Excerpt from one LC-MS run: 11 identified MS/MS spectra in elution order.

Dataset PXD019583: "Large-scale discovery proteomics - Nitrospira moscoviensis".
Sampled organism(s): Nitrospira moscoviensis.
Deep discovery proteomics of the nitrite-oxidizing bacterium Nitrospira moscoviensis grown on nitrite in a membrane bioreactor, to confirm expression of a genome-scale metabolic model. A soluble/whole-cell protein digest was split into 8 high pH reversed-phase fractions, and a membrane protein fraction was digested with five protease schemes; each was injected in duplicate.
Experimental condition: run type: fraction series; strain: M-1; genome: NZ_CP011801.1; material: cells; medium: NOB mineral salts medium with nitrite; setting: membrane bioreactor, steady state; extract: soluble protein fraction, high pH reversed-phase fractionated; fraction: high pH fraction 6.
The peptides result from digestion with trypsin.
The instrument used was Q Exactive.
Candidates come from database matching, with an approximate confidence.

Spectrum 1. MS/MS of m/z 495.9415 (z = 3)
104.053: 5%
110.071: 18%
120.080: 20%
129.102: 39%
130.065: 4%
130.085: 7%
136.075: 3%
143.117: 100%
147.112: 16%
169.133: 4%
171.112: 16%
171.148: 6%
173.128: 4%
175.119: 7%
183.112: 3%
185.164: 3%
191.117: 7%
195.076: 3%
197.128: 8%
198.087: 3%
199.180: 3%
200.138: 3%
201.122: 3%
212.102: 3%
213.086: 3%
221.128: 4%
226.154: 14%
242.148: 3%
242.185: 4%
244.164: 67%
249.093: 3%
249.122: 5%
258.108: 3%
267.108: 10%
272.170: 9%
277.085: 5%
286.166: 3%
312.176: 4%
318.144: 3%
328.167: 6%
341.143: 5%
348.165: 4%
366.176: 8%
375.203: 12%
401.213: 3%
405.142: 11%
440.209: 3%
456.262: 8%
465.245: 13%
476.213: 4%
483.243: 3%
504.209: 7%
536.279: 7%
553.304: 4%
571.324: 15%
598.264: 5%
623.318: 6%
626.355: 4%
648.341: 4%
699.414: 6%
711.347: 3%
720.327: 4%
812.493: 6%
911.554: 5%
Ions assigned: {"y1 +K": 147.112, "y2 +P": 244.164, "y3 +M": 375.203, "y5 +PV": 571.324, "y5(2+)": 286.166, "y6 +K": 699.414, "y7 +I": 812.493, "b2 +GI": 171.112, "b3 +M[+15.9949]": 318.144, "y1-H2O": 129.102, "y1-NH3": 130.085, "y2-H2O": 226.154, "y4-H2O": 456.262, "a2": 143.117, "internal-PV-CO": 169.133, "internal-PV": 197.128, "internal-IK": 242.185, "internal-EQ": 258.108, "internal-M[+15.9949]E": 277.085, "internal-PVM": 328.167, "internal-M[+15.9949]EQ": 405.142, "internal-M[+15.9949]EQV": 504.209, "imm. M": 104.053}
Best candidate: GIM[+15.9949]EQVIKPVMPK
Confidence: 99%
Theoretical neutral mass: 1484.8095 Da | Share of listed intensity explained: 63% | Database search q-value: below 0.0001 | Species: Nitrospira moscoviensis | Residues the ladder does not order: G1-I2, E4-V6, P9-V10

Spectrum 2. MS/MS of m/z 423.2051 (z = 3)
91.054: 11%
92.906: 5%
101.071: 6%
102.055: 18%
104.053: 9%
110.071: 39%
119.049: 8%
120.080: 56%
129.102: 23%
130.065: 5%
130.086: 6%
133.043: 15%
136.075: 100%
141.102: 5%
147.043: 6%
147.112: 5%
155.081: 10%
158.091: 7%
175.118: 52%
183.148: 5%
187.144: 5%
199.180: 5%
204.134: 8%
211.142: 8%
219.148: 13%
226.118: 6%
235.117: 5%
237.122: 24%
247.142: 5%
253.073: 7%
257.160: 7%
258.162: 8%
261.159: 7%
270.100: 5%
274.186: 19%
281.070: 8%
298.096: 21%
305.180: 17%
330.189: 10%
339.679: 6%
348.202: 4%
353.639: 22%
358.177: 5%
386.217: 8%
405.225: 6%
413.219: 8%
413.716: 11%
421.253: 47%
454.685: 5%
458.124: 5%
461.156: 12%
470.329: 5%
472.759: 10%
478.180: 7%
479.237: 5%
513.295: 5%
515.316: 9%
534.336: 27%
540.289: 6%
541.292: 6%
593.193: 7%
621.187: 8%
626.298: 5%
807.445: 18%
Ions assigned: {"y1 +R": 175.118, "y2 +V": 274.186, "y3 +F": 421.253, "y4 +L": 534.336, "y6 +C[+57.0215]L": 807.445, "y7(2+) +H": 472.759, "b3 +YC[+57.0215]H": 461.156, "b4 +C[+57.0215]": 621.187, "y1-NH3": 158.091, "y2-NH3": 257.160, "a4": 593.193, "internal-FV-CO": 219.148, "internal-FV": 247.142, "internal-LF": 261.159, "internal-C[+57.0215]H-CO": 270.100, "internal-C[+57.0215]H": 298.096, "internal-C[+57.0215]HC[+57.0215]": 458.124, "imm. H": 110.071, "imm. F": 120.080, "imm. C(cam)": 133.043, "imm. Y": 136.075}
Best candidate: YC[+57.0215]HC[+57.0215]LLFVR
Confidence: 99%
Theoretical neutral mass: 1266.6002 Da | Share of listed intensity explained: 57% | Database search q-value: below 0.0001 | Species: Nitrospira moscoviensis | Residues the ladder does not order: Y1-C2
Probable second peptide in the scan: HPIMFEPLTGK, charge 3, m/z 423.89; its peaks: y1 147.112, y2 204.134, b2 235.117, y3 305.180, b3 348.202, b4 479.237, y5 515.316

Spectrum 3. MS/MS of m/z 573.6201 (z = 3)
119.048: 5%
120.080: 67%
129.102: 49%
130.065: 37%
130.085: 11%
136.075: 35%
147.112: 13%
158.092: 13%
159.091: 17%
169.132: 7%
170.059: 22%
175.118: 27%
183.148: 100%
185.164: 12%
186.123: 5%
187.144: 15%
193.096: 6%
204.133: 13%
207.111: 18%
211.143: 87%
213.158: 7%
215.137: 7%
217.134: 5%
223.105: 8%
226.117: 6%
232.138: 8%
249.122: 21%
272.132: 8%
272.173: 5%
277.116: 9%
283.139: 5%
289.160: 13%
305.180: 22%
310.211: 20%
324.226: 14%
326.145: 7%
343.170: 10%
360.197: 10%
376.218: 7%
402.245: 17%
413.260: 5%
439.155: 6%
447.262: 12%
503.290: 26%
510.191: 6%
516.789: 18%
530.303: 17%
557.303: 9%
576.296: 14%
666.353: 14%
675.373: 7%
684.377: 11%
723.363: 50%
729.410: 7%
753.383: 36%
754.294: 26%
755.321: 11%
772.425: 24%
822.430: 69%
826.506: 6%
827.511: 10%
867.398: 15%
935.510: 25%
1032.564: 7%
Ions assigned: {"y1 +R": 175.118, "y2 +G": 232.138, "y3 +G": 289.160, "y4 +I": 402.245, "y5 +T": 503.290, "y6 +Y": 666.353, "y7 +S": 753.383, "b8": 867.398, "y1-NH3": 158.092, "y3-NH3": 272.132, "a2": 217.134, "imm. Y": 136.075}
Best candidate: LMAHDADIVSYTIGGR
Confidence: 99%
Theoretical neutral mass: 1717.8458 Da | Share of listed intensity explained: 18% | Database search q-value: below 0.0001 | Species: Nitrospira moscoviensis | Residues the ladder does not order: L1-I8
Probable second peptide in the scan: LPIVFEAATGK, charge 2, m/z 573.33; its peaks: y1 147.112, y2 204.133, b2 211.143, y3 305.180, b3 324.226, y4 376.218, y6 576.296, y7 723.363, y8 822.430, y9 935.510, y10 1032.564

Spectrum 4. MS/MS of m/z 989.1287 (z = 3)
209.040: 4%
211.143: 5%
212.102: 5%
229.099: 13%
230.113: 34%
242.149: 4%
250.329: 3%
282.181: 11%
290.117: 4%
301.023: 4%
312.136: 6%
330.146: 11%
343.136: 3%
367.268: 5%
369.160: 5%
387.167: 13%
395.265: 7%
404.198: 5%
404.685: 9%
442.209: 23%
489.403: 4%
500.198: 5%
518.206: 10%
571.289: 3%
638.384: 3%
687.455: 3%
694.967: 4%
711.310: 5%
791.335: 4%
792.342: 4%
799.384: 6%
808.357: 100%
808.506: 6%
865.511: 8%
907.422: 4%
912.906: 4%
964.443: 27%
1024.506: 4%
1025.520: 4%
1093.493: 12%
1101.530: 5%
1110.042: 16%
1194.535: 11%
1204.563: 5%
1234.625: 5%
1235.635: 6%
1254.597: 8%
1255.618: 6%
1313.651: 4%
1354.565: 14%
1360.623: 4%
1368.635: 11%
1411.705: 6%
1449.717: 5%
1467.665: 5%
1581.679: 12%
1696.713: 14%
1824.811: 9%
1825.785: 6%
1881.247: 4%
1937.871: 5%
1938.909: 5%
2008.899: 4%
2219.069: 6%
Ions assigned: {"y6": 711.310, "y7 +P": 808.357, "y7(2+)": 404.685, "y8 +V": 907.422, "y9 +G": 964.443, "y10 +E": 1093.493, "y11 +T": 1194.535, "y12 +C[+57.0215]": 1354.565, "y13 +L": 1467.665, "y14 +N": 1581.679, "y15 +D": 1696.713, "y16 +K": 1824.811, "y16(2+)": 912.906, "y17 +L": 1937.871, "y18 +A": 2008.899, "y20 +PL": 2219.069, "y20(2+)": 1110.042, "y23(2+) +TGM": 1254.597, "y25(2+) +PM": 1368.635, "b2 +TQ": 230.113, "y7-NH3": 791.335, "y20-NH3(2+)": 1101.530, "b2-H2O": 212.102, "internal-PL": 211.143, "internal-PM": 229.099, "internal-PLA": 282.181, "internal-MTG": 290.117, "internal-PMT-H2O": 312.136, "internal-PMT": 330.146, "internal-PMTG": 387.167, "internal-PLAL": 395.265, "internal-PMTGM": 518.206, "internal-PLALKD": 638.384}
Best candidate: TQPMTGMPLALKDNLC[+57.0215]TEGVPTTC[+57.0215]SSR
Confidence: 99%
Theoretical neutral mass: 2964.3813 Da | Share of listed intensity explained: 72% | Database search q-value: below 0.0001 | Species: Nitrospira moscoviensis | Residues the ladder does not order: T1-Q2, P3-M4, T5-M7, P8-L9, T22-R27

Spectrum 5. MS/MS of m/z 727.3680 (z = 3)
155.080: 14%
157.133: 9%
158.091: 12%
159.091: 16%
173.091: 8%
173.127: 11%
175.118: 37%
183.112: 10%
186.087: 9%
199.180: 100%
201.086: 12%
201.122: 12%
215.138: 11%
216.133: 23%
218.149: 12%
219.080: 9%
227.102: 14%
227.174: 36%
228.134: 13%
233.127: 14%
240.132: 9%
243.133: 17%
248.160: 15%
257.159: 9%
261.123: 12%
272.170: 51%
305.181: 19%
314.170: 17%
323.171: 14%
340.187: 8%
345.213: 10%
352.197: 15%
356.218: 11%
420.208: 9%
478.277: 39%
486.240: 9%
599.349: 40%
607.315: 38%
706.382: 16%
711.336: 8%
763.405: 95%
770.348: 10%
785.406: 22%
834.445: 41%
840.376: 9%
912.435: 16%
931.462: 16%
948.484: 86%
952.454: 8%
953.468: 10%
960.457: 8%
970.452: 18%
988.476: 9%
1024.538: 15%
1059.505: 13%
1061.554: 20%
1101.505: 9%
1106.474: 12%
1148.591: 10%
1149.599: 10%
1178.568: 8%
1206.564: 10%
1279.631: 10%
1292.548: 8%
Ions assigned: {"y1 +R": 175.118, "y4 +GFV": 478.277, "y5 +E": 607.315, "y6 +V": 706.382, "y7 +G": 763.405, "y8 +A": 834.445, "y9 +N": 948.484, "y10 +I": 1061.554, "y12 +SM": 1279.631, "b2 +EP": 227.102, "b4 +MK": 486.240, "b10": 988.476, "y1-NH3": 158.091, "y2-NH3": 257.159, "y9-NH3": 931.462, "b8-H2O": 770.348, "b10-H2O": 970.452, "b11-H2O": 1101.505, "internal-AGV": 228.134}
Best candidate: EPMKGSASISMINAGVEGFVR
Confidence: 90%
Theoretical neutral mass: 2179.0766 Da | Share of listed intensity explained: 41% | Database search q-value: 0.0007 | Species: Nitrospira moscoviensis | Residues the ladder does not order: E1-P2, M3-K4, G5-I9, G18-V20

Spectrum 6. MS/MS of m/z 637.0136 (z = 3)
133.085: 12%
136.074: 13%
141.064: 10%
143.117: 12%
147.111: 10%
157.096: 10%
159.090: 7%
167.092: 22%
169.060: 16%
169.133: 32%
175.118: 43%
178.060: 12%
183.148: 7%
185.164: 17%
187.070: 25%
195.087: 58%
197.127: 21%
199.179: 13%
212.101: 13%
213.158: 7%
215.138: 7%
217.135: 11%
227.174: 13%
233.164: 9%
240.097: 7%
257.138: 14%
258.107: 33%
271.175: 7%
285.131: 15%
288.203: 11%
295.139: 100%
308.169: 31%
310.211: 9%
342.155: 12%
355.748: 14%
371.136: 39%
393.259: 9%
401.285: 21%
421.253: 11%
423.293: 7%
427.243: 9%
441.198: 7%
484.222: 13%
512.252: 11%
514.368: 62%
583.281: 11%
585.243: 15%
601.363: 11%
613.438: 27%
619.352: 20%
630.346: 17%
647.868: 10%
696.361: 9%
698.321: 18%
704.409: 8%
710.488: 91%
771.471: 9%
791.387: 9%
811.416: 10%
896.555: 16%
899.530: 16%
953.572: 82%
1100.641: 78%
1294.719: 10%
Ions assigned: {"y1 +R": 175.118, "y2 +I": 288.203, "y3 +L": 401.285, "y4 +L": 514.368, "y5 +V": 613.438, "y6 +P": 710.488, "y6(2+)": 355.748, "y8 +GE": 896.555, "y9 +G": 953.572, "y10 +F": 1100.641, "y11(2+) +H": 619.352, "y12 +G": 1294.719, "y12(2+)": 647.868, "y13(2+) +L": 704.409, "b2 +EG": 187.070, "b3 +A": 258.107, "b16(2+)": 811.416, "y2-NH3": 271.175, "b2-H2O": 169.060, "b3-H2O": 240.097, "b4-H2O": 371.136, "b5-H2O": 484.222, "b8-H2O": 791.387, "internal-GH-CO": 167.092, "internal-PV-CO": 169.133, "internal-VL-CO": 185.164, "internal-GH": 195.087, "internal-PV": 197.127, "internal-LL-CO": 199.179, "internal-VL": 213.158, "internal-LL": 227.174, "internal-HF-CO": 257.138, "internal-HF": 285.131, "internal-LGH": 308.169, "internal-PVL": 310.211, "internal-GHF": 342.155, "internal-LLGH": 421.253, "internal-PVLL": 423.293}
Best candidate: EGAMLLGHFGGEPVLLIR
Confidence: 99%
Theoretical neutral mass: 1908.0291 Da | Share of listed intensity explained: 71% | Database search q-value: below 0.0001 | Species: Nitrospira moscoviensis | Residues the ladder does not order: E1-G2, M4-L5, G11-E12

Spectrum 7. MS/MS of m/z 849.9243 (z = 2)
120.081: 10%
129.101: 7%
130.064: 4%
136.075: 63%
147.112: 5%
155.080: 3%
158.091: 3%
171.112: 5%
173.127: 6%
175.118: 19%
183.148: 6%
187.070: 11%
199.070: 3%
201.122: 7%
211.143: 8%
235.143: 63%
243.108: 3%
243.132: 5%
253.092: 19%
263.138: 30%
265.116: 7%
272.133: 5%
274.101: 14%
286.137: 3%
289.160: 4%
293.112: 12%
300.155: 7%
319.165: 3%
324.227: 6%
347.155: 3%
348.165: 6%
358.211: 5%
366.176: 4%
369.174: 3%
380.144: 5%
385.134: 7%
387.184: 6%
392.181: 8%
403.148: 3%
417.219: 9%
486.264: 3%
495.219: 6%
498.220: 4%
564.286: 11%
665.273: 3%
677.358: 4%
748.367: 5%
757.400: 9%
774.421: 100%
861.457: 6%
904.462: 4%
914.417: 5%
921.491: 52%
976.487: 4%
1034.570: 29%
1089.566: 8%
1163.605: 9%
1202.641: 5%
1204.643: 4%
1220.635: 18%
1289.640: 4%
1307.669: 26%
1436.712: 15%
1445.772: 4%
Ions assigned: {"y1 +R": 175.118, "y2 +N": 289.160, "y3 +Q": 417.219, "y4 +F": 564.286, "y6 +PL": 774.421, "y7 +F": 921.491, "y8 +L": 1034.570, "y9 +E": 1163.605, "y10 +G": 1220.635, "y11 +S": 1307.669, "y12 +E": 1436.712, "b2 +VY": 263.138, "b3 +E": 392.181, "b6 +SGE": 665.273, "y1-NH3": 158.091, "y2-NH3": 272.133, "y6-NH3": 757.400, "y7-NH3": 904.462, "a2": 235.143, "internal-PL-CO": 183.148, "internal-GE": 187.070, "internal-PL": 211.143, "internal-QN": 243.108, "internal-EL": 243.132, "internal-YE-CO": 265.116, "internal-ESG": 274.101, "internal-YE": 293.112, "internal-GEL": 300.155, "internal-LFP": 358.211, "internal-YES": 380.144, "internal-SGEL": 387.184, "imm. F": 120.081, "imm. Y": 136.075}
Best candidate: VYESGELFPLFQNR
Confidence: 99%
Theoretical neutral mass: 1697.8413 Da | Share of listed intensity explained: 78% | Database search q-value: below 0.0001 | Species: Nitrospira moscoviensis | Residues the ladder does not order: V1-Y2, P9-L10

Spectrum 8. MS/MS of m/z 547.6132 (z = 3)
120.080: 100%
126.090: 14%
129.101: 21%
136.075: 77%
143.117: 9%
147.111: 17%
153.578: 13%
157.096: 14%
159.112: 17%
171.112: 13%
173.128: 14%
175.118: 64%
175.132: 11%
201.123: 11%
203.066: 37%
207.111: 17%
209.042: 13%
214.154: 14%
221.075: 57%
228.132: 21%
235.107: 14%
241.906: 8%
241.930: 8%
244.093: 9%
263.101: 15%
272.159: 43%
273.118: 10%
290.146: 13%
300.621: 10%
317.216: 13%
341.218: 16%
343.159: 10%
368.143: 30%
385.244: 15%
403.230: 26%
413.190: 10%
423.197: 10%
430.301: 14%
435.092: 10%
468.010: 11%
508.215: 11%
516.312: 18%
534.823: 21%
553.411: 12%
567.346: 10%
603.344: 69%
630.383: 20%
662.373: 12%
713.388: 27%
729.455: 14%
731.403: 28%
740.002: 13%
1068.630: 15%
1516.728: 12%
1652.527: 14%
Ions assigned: {"y1 +R": 175.118, "y2 +D": 290.146, "y3 +I": 403.230, "y4 +I": 516.312, "y5 +S": 603.344, "y6 +Q": 731.403, "b2 +VG": 157.096, "b3 +A": 228.132, "b4 +D": 343.159, "y2-NH3": 273.118, "y6-H2O": 713.388, "a2": 129.101, "internal-SI-CO": 173.128, "internal-SI": 201.123, "internal-YA-CO": 207.111, "internal-YA": 235.107, "internal-GAD": 244.093, "internal-DF": 263.101, "imm. F": 120.080, "imm. Y": 136.075}
Best candidate: VGADFYASVQSIIDR
Confidence: 99%
Theoretical neutral mass: 1639.8206 Da | Share of listed intensity explained: 50% | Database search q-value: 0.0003 | Species: Nitrospira moscoviensis | Residues the ladder does not order: V1-G2, F5-V9

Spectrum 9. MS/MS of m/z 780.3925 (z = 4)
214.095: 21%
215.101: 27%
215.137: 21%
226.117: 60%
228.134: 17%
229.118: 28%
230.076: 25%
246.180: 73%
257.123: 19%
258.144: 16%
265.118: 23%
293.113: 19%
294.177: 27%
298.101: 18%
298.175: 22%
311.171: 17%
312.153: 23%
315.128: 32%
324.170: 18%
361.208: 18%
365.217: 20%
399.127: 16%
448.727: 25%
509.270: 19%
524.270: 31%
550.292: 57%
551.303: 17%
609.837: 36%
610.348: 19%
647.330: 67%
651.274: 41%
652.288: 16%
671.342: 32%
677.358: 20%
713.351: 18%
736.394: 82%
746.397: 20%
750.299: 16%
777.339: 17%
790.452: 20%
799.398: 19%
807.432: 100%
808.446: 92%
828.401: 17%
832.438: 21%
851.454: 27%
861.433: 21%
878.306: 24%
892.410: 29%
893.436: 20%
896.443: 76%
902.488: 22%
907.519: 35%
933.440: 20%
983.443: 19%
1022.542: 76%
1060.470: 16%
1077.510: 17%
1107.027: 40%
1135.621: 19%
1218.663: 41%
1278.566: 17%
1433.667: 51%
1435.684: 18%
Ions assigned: {"y2 +FK": 294.177, "y3 +A": 365.217, "y5 +NA": 550.292, "y7 +SV": 736.394, "y8 +A": 807.432, "y16(2+)": 892.410, "b3 +VPT": 298.175, "b5 +PN": 509.270, "b8 +VSL": 808.446, "b9 +V": 907.519, "b10 +D": 1022.542, "b11 +L": 1135.621, "b20(2+)": 1107.027, "y12-H2O": 1278.566, "y17-NH3(2+)": 933.440, "y18-H2O(2+)": 983.443, "b7-H2O": 677.358, "b8-H2O": 790.452, "b12-H2O": 1218.663, "internal-NAA": 257.123, "internal-VAS": 258.144, "internal-PNV": 311.171, "internal-PNVSLV": 610.348}
Best candidate: VPTPNVSLVDLTVETEKDC[+57.0215]DVASVNAAFK
Confidence: 90%
Theoretical neutral mass: 3117.5540 Da | Share of listed intensity explained: 42% | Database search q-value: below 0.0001 | Species: Nitrospira moscoviensis | Residues the ladder does not order: V1-T3, P4-N5, V6-L8, T12-V13, E14-D20, S23-V24, N25-A26, F28-K29

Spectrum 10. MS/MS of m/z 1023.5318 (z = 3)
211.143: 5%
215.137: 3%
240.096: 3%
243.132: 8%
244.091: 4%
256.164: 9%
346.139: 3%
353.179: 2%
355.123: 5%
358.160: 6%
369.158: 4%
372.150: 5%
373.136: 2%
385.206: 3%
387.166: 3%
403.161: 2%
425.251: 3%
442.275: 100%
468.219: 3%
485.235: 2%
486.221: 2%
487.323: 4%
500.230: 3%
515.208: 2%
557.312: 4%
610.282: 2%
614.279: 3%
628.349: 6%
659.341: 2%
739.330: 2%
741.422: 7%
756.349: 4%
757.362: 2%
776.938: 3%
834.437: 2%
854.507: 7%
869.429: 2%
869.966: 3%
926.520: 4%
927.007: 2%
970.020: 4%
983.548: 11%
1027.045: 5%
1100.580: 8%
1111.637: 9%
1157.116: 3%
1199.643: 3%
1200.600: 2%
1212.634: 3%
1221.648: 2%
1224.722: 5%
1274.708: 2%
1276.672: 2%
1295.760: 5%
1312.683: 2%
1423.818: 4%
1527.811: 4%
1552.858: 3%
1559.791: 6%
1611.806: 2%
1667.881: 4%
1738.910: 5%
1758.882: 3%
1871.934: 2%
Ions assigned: {"y4": 442.275, "y7 +LAD": 741.422, "y8 +L": 854.507, "y9 +E": 983.548, "y10 +K": 1111.637, "y11 +L": 1224.722, "y12 +A": 1295.760, "y13 +Q": 1423.818, "y14 +E": 1552.858, "y14(2+)": 776.938, "y15 +D": 1667.881, "y15(2+)": 834.437, "y16 +A": 1738.910, "y16(2+)": 869.966, "y17(2+) +L": 926.520, "y18(2+) +S": 970.020, "y19(2+) +N": 1027.045, "y20(2+) +F": 1100.580, "y21(2+) +L": 1157.116, "b3 +AAL": 256.164, "b4 +E": 385.206, "b5 +D": 500.230, "b7 +QQ": 756.349, "b8 +L": 869.429, "y4-NH3": 425.251, "y23-NH3(2+)": 1276.672, "b6-H2O": 610.282, "b7-NH3": 739.330, "internal-LE-CO": 215.137, "internal-LE": 243.132, "internal-DQ": 244.091, "internal-EDQ-H2O": 355.123, "internal-LED": 358.160, "internal-DQQ": 372.150, "internal-EDQ": 373.136, "internal-DQQL": 485.235}
Best candidate: AALEDQQLFNSLADEQALKELLADPAVR
Confidence: 99%
Theoretical neutral mass: 3067.5826 Da | Share of listed intensity explained: 75% | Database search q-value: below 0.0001 | Species: Nitrospira moscoviensis | Residues the ladder does not order: A1-L3, L22-D24, P25-R28

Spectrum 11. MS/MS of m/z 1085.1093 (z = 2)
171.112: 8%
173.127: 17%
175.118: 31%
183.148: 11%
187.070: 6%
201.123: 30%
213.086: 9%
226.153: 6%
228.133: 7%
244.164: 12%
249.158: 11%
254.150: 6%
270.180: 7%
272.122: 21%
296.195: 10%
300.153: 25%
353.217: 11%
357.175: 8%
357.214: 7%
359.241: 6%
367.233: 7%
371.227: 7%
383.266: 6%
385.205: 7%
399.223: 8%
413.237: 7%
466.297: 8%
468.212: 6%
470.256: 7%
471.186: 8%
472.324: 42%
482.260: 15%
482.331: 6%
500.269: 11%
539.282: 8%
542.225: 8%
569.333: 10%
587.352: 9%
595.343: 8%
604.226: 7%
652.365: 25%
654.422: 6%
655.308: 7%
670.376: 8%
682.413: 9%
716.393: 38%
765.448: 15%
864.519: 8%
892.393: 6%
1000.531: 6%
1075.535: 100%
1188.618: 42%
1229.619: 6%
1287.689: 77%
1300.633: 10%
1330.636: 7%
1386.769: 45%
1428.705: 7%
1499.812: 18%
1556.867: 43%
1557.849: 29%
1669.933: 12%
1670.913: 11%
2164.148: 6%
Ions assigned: {"y1 +R": 175.118, "y3 +AL": 359.241, "y4 +L": 472.324, "y5 +D": 587.352, "y6 +E": 716.393, "y9 +PFD": 1075.535, "y10 +I": 1188.618, "y11 +V": 1287.689, "y12 +V": 1386.769, "y14 +GL": 1556.867, "y15 +L": 1669.933, "b2 +TV": 201.123, "b4 +LG": 371.227, "b5 +E": 500.269, "b7 +LG": 670.376, "y5-H2O": 569.333, "b3-H2O": 296.195, "b4-H2O": 353.217, "b5-H2O": 482.260, "b6-H2O": 595.343, "b7-H2O": 652.365, "b8-H2O": 765.448, "b9-H2O": 864.519, "a2": 173.127, "internal-LG": 171.112, "internal-GE": 187.070, "internal-VLG": 270.180, "internal-LGE": 300.153, "internal-GELG": 357.175, "internal-LGLV": 383.266, "internal-VLGE": 399.223, "internal-LGEL": 413.237, "internal-PFDED": 604.226}
Best candidate: TVLGELGLVVIPFDEDLALR
Confidence: 99%
Theoretical neutral mass: 2168.2093 Da | Share of listed intensity explained: 71% | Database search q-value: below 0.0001 | Species: Nitrospira moscoviensis | Residues the ladder does not order: T1-V2, L3-G4, P12-D14, A18-L19